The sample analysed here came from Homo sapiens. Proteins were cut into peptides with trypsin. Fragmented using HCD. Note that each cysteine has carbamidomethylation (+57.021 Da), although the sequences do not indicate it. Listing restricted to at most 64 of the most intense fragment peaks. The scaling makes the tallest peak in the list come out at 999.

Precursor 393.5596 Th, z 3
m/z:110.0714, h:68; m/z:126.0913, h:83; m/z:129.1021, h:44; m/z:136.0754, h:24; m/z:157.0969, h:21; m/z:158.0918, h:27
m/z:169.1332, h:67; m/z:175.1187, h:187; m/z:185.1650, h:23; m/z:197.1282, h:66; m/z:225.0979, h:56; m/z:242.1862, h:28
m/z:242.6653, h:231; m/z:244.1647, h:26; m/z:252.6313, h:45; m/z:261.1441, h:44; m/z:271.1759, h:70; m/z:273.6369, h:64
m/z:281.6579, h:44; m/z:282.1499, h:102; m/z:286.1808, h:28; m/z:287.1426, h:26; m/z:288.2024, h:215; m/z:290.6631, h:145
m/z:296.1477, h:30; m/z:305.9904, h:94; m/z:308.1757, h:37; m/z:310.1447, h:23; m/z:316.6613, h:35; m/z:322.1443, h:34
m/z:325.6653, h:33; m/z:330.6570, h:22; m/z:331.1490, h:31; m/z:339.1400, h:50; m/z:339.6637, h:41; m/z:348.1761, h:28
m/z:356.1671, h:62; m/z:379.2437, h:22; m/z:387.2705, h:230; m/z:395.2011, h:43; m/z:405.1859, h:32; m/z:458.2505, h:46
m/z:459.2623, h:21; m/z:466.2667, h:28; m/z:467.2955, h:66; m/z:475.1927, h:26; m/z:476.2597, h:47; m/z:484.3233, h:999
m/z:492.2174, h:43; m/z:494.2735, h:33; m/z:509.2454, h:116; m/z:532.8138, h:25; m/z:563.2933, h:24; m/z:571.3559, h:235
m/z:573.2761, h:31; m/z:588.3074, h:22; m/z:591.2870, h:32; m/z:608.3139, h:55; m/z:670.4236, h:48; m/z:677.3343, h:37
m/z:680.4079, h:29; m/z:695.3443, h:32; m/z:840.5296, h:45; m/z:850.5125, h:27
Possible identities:
1. NSHK(+42.01)VSPVLR (moderate)
2. (+42.01)-NSHKVSPVLR (very low)
Same sequence; the site is what is uncertain.
From protein: Serine/threonine-protein kinase PAK 6 (PAK6, Q9NQU5)
Fragment annotation (first sequence): immonium H = 110.0714 | immonium K(ac)-17 = 126.0913 | y1-17 = 158.0918 | int. PV-28 = 169.1332 | y1 = 175.1187 | int. PV = 197.1282 | int. SH = 225.0979 | y4(2+) = 242.6653 | y2-17 = 271.1759 | y5(2+) = 286.1808 | y2 = 288.2024 | b5-17(2+) = 296.1477 | b3 = 339.1400 | b6-17(2+) = 339.6637 | b6(2+) = 348.1761 | y3 = 387.2705 | int. SHK(+42.01) = 395.2011 | y4-17 = 467.2955 | y4 = 484.3233 | b4-17 = 492.2174 | int. SHK(+42.01)V = 494.2735 | b4 = 509.2454 | y9(2+) = 532.8138 | y5 = 571.3559 | b5-17 = 591.2870 | b5 = 608.3139 | y6 = 670.4236 | b6-18 = 677.3343 | b6 = 695.3443 | y7 = 840.5296